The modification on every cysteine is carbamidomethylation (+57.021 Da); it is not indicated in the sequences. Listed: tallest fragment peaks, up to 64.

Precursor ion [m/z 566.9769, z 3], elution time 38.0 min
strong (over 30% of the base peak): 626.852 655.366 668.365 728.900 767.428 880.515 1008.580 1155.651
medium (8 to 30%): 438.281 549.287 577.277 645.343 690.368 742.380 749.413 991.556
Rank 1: EIFGPFQIVTEYKK (confidence 0.99)
Molecular formula: C82H123N17O22; Cleavages seen: 8 of 13; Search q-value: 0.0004; Neutral mass: 1697.909 Da
Annotated peaks: 626.852: y10^2, 655.366: y11^2, 668.365: y5, 728.900: y12^2, 749.413: y6-18, 767.428: y6, 880.515: y7, 991.556: y8-17, 1008.580: y8, 1155.651: y9

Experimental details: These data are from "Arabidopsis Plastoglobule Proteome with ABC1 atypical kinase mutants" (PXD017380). The specimen is from Arabidopsis thaliana. Sample details: strain: Col-0; time: 2.5 weeks growth; medium: soil, 16 hour photoperiod. Digestion enzyme: trypsin. Instrument for these spectra: Q Exactive.